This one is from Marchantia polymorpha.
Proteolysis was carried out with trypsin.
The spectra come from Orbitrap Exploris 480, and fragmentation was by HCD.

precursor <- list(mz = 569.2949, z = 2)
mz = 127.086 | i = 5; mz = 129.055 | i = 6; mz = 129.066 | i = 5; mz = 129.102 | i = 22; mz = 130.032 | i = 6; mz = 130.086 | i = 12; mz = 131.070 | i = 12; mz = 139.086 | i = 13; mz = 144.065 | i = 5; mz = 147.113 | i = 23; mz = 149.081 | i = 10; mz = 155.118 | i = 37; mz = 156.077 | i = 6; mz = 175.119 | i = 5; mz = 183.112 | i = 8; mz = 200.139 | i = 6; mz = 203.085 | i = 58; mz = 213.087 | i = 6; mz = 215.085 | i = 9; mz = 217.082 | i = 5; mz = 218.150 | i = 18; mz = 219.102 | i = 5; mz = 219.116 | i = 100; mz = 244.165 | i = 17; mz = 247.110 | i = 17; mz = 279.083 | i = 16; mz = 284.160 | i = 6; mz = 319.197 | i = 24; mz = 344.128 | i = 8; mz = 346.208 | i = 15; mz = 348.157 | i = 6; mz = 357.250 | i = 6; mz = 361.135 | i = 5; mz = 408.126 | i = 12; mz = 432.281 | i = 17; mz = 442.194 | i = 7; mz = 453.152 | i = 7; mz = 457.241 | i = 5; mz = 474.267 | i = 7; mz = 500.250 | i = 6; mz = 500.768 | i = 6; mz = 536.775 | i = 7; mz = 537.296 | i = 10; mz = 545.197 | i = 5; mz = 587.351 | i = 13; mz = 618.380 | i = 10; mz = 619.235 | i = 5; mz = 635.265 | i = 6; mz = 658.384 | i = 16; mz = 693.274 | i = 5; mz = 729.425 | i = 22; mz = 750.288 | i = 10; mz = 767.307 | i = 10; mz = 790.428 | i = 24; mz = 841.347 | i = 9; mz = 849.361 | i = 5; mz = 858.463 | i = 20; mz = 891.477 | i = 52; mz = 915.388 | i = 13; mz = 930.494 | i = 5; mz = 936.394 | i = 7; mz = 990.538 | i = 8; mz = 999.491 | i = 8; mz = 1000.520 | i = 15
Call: M(+15.99)VTGDSVITAK
Estimated confidence: 0.99
Modified residues: oxidation on M1
Calculated monoisotopic mass: 1136.5747 Da
Precursor mass error: +0.5 ppm
Intensity explained: 43%
Bond coverage: 8 of 10
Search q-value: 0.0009
Protein's organism: Marchantia polymorpha
Peak assignments: 129.102 is y1-H2O, 130.086 is y1-NH3, 147.113 is y1, 183.112 is b2-CH4SO, 200.139 is y2-H2O, 218.150 is y2, 219.116 is a2, 247.110 is b2, 284.160 is b3-CH4SO, 319.197 is y3, 348.157 is b3, 361.135 is int. TGDS, 432.281 is y4, 537.296 is prec-CH4SO(2+), 618.380 is y6, 790.428 is y8, 891.477 is y9, 990.538 is y10